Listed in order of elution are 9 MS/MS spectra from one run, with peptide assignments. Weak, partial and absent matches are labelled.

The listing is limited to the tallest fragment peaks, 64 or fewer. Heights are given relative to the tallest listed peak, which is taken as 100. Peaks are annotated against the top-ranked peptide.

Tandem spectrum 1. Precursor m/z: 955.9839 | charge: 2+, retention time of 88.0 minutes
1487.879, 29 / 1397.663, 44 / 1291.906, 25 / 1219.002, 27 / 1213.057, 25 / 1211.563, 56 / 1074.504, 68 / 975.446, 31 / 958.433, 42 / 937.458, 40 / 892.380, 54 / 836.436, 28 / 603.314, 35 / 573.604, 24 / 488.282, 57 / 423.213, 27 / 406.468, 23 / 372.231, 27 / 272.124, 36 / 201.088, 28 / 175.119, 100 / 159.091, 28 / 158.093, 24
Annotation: 175.119 [y1 +R]; 488.282 [y4 +EAL]; 603.314 [y5 +D]; 975.446 [y8 +QED]; 1074.504 [y9 +V]; 1211.563 [y10 +H]; 1397.663 [y11 +W]; 836.436 [b7]; 158.093 [y1-NH3]; 201.088 [int AE]; 272.124 [int AEA]; 423.213 [int WHV]; 159.091 [Imm-W]
Leading candidate: KAEALWHVQEDDEALR via the M+1 peak [strong]
Calculated monoisotopic mass: 1908.9330 Da | From protein: Uncharacterized protein (CHLRE_11g467950v5, A0A2K3D829) | Protein's organism: Chlamydomonas reinhardtii

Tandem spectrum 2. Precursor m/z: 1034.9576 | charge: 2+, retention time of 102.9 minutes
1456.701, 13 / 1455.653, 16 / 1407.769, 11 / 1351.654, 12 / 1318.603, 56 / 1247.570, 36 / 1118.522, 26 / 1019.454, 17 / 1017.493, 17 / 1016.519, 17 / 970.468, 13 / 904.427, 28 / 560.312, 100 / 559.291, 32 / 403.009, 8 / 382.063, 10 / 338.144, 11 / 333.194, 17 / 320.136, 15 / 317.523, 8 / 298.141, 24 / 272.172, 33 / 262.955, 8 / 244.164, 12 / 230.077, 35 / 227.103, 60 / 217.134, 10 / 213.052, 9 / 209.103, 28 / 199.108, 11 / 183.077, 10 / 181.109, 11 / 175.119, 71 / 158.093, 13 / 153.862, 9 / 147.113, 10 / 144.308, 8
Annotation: 175.119 [y1 +R]; 904.427 [y8]; 1019.454 [y9 +D]; 1118.522 [y10 +V]; 1247.570 [y11 +E]; 1318.603 [y12 +A]; 1455.653 [y13 +H]; 230.077 [b2 +ND]; 158.093 [y1-NH3]; 213.052 [b2-NH3]; 298.141 [int PEA]; 320.136 [int EAH-H2O]; 338.144 [int EAH]
Leading candidate: NDSPEAHAEVDEMAQAQAR [strong]
Calculated monoisotopic mass: 2067.8916 Da | From protein: Uncharacterized protein (CHLRE_10g450450v5, A0A2K3DB52) | Protein's organism: Chlamydomonas reinhardtii | Cleavage: one end was not made by the enzyme

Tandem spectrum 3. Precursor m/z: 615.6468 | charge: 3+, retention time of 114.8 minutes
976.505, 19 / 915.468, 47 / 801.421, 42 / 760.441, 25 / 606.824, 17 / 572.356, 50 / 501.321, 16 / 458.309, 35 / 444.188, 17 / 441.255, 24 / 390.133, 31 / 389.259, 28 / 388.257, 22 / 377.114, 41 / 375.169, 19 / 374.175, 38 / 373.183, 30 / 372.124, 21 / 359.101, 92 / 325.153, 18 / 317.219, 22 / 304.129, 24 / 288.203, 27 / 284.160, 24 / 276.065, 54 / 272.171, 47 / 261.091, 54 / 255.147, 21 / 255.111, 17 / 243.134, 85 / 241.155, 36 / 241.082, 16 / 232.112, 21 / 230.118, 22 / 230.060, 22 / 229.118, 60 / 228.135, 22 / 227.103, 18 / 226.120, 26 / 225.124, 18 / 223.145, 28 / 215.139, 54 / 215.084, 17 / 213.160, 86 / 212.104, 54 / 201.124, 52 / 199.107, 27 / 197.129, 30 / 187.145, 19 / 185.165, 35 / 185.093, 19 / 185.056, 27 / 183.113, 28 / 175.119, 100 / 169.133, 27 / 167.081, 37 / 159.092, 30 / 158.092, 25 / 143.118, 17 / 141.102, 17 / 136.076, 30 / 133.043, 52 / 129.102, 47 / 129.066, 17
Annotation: 175.119 [y1 +R]; 272.171 [y2 +P]; 501.321 [y4 +TK]; 572.356 [y5 +A]; 801.421 [y8 +GGD]; 915.468 [y9 +N]; 276.065 [b2 +C[Carbamidomethyl]D]; 377.114 [b3 +T]; 158.092 [y1-NH3]; 255.147 [y2-NH3]; 359.101 [b3-H2O]; 133.043 [a1]
Leading candidate: C[Carbamidomethyl]DTIVEVLNGGDATKPR [very strong]
Calculated monoisotopic mass: 1843.9098 Da | Cleavage: one end was not made by the enzyme

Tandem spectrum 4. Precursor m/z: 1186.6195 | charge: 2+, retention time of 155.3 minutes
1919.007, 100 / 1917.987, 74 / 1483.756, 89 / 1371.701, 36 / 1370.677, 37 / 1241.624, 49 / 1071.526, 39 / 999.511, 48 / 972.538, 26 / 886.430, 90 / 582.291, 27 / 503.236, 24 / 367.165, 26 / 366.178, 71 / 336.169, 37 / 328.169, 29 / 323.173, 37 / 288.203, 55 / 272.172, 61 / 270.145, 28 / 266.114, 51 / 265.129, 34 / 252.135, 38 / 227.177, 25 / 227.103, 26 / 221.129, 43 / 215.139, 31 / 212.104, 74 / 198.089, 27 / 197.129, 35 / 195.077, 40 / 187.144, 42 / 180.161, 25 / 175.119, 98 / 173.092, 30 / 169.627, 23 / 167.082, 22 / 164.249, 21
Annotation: 175.119 [y1 +R]; 288.203 [y2 +L]; 886.430 [y8]; 999.511 [y9 +L]; 1241.624 [y11 +LE]; 1370.677 [y12 +E]; 1483.756 [y13 +L]; 1917.987 [y17]; 212.104 [b2 +NP]; 195.077 [b2-NH3]; 265.129 [b3-H2O]; 266.114 [b3-NH3]; 366.178 [b4-H2O]; 367.165 [b4-NH3]; 173.092 [int AT]; 252.135 [int PAT-H2O]; 270.145 [int PAT]; 336.169 [int PTH]
Leading candidate: NPATAPTHVLELELPGGEEELR [strong]
Calculated monoisotopic mass: 2371.2020 Da | From protein: adenylate kinase (CHLRE_06g249900v5, A8HYW3) | Protein's organism: Chlamydomonas reinhardtii | Cleavage: one end was not made by the enzyme

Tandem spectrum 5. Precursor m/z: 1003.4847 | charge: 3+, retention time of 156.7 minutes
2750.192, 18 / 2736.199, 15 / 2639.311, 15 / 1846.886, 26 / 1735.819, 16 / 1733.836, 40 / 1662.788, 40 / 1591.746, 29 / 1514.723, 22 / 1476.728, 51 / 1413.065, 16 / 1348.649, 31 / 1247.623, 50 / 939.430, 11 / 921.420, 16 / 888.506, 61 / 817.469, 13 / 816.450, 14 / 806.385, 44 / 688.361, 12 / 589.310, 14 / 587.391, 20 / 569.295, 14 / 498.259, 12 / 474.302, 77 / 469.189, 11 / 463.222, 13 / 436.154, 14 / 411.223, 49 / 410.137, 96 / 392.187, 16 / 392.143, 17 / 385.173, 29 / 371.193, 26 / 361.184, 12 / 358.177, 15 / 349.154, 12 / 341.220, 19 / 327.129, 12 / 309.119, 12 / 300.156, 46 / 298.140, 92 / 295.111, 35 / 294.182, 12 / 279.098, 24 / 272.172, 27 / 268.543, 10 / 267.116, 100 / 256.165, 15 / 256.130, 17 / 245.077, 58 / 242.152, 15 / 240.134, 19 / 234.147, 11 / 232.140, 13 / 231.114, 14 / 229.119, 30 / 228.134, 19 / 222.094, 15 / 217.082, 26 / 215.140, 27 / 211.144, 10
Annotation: 474.302 [y4]; 806.385 [y7 +NCD]; 921.420 [y8 +D]; 1247.623 [y11 +PTK]; 1348.649 [y12 +T]; 1476.728 [y14 +GA]; 1591.746 [y15 +D]; 1662.788 [y16 +A]; 1733.836 [y17 +A]; 1846.886 [y18 +L]; 295.111 [b2 +MY]; 410.137 [b3 +D]; 1514.723 [b15-H2O]; 267.116 [a2]; 256.130 [int ASP]; 256.165 [int LAA]; 298.140 [int PAE]; 300.156 [int DLA]; 371.193 [int DLAA]; 385.173 [int SPAE]; 411.223 [int PAEI]; 463.222 [int YDLA]
Leading candidate: MYDLAASPAEILAADGATPTKDNCDSVIR [strong]
Calculated monoisotopic mass: 3007.4267 Da

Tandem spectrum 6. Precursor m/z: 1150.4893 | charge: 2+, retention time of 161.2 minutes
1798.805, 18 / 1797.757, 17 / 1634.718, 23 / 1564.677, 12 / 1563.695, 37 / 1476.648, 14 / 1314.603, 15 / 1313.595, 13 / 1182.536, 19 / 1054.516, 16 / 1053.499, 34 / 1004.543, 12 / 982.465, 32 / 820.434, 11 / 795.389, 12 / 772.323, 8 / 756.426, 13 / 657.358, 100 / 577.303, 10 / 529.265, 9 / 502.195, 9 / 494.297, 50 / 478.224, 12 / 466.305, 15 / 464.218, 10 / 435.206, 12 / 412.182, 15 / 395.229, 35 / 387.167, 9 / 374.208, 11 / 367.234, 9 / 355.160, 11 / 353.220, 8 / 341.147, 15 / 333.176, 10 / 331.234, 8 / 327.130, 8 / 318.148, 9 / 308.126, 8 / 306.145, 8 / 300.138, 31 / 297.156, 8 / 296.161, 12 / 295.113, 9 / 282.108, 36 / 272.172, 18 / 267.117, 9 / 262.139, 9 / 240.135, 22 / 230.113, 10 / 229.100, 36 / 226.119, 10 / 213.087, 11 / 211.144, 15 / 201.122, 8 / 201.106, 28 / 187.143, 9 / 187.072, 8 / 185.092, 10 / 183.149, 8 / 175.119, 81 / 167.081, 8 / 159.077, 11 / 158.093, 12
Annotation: 175.119 [y1 +R]; 478.224 [y4 +TSD]; 772.323 [y6 +YM]; 982.465 [y8 +PL]; 1053.499 [y9 +A]; 1182.536 [y10 +E]; 1313.595 [y11 +M]; 1476.648 [y12 +Y]; 1563.695 [y13 +S]; 1634.718 [y14 +A]; 1797.757 [y15 +Y]; 502.195 [b5]; 158.093 [y1-NH3]; 282.108 [b3-H2O]; 300.138 [int PMA]; 306.145 [int AYA]; 374.208 [int PLY]; 387.167 [int SPMA]; 1314.603 [y11 13C]
Leading candidate: DSPMAYASYMEAPLYMTSDR via the M+1 peak [very strong]
Calculated monoisotopic mass: 2297.9643 Da

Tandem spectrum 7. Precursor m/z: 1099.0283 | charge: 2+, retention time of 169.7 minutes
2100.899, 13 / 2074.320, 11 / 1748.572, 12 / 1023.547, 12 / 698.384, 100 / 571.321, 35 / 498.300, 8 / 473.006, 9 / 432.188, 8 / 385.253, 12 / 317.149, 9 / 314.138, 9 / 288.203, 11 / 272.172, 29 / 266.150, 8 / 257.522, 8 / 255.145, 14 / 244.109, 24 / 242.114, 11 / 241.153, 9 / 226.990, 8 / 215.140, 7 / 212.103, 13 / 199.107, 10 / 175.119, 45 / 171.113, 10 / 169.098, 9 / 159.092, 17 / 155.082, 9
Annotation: 175.119 [y1 +R]; 272.172 [y2 +P]; 385.253 [y3 +L]; 698.384 [y6 +PSE]; 1023.547 [y9 +LPD]; 244.109 [b2 +GW]; 255.145 [y2-NH3]; 159.092 [Imm-W]
Leading candidate: GWFAGQQFDHLPDPSELPR [strong]
Calculated monoisotopic mass: 2196.0389 Da | From protein: Calcium-transporting ATPase (CHLRE_12g505350v5, A0A2K3D2Z5) | Protein's organism: Chlamydomonas reinhardtii | Cleavage: one end was not made by the enzyme

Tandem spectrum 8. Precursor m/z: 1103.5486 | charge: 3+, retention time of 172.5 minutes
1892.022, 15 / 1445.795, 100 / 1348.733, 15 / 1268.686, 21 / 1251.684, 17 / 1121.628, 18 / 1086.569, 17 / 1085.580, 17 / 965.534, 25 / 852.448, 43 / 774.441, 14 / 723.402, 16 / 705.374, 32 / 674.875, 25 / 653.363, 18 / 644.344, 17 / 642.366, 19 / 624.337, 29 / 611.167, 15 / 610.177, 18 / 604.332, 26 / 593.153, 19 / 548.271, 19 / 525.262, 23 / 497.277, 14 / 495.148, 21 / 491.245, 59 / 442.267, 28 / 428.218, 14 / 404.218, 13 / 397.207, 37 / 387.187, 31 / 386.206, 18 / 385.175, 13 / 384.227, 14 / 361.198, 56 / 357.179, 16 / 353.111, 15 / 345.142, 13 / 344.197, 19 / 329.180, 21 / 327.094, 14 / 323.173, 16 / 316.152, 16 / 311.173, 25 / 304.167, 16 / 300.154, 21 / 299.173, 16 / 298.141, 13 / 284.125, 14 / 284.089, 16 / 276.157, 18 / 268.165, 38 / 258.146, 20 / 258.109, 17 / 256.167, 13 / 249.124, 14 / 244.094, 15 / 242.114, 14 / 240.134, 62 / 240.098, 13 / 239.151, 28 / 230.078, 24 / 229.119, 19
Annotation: 276.157 [y2 +EK]; 404.218 [y3 +Q]; 491.245 [y4 +S]; 604.332 [y5 +L]; 705.374 [y6 +T]; 852.448 [y7 +F]; 965.534 [y8 +L]; 1121.628 [y10 +GV]; 1268.686 [y11 +F]; 1892.022 [y18]; 258.146 [y2-H2O]; 386.206 [y3-H2O]; 387.187 [y3-NH3]; 1251.684 [y11-NH3]; 284.089 [b3-H2O]; 240.098 [int EGA-H2O]; 258.109 [int EGA]; 268.165 [int PGL]; 298.141 [int SEV-H2O]; 299.173 [int VAQ]; 300.154 [int EVA]; 304.167 [int VFG]; 311.173 [int LSQ-H2O]; 316.152 [int SEV]; 329.180 [int LSQ]; 345.142 [int SQE]; 357.179 [int GLEG]; 397.207 [int PGLE]; 428.218 [int EVAQ]
Leading candidate: EGDNNDESEVAQKPGLEGAVFGVLFTLSQEK via the M+1 peak [moderate]; EGDNN[Deamidated]DESEVAQKPGLEGAVFGVLFTLSQEK [very weak]
From protein: PAS domain-containing protein (CHLRE_08g362100v5, A0A2K3DGM5) | Protein's organism: Chlamydomonas reinhardtii

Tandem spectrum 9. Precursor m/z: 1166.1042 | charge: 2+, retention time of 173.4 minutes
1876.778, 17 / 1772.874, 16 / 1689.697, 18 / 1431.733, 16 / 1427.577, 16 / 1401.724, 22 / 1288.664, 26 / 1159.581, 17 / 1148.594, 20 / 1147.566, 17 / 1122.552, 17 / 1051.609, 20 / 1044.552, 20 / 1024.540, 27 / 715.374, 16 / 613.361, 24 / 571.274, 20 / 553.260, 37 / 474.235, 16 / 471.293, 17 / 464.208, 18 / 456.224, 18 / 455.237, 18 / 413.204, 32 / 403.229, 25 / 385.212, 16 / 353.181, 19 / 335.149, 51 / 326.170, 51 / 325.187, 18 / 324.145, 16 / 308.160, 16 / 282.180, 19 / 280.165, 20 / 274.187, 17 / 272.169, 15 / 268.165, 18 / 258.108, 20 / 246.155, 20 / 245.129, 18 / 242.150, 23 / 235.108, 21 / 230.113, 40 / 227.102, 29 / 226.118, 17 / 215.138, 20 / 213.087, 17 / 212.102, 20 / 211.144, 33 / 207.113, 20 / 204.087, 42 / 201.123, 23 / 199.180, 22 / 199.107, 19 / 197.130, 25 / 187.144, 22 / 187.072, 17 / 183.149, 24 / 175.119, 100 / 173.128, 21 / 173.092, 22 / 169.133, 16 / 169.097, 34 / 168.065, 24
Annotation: 175.119 [y1 +R]; 246.155 [y2 +A]; 1044.552 [y12]; 1159.581 [y13 +D]; 1401.724 [y15 +LQ[Deamidated]]; 1772.874 [y18 +EEL]; 1024.540 [b11-H2O]
Leading candidate: AAATATAEELLQ[Deamidated]DAAAAAAVMAAAR via the M+1 peak [very weak]; AAATATAEELLQDAAAAAAVMAAAR via the M+2 peak [very weak]

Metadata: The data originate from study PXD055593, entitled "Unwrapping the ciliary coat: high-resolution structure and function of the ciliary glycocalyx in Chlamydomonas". The biological material was derived from Chlamydomonas reinhardtii. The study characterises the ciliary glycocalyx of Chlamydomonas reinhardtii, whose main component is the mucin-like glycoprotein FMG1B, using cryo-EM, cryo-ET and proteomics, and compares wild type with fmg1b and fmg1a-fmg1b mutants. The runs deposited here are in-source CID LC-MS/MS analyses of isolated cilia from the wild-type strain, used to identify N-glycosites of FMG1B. Recorded for this sample: strain: M32; genotype: wild type; material: isolated cilia. Peptides were produced with trypsin as the protease. Instrument: Q Exactive HF (fragmentation by HCD).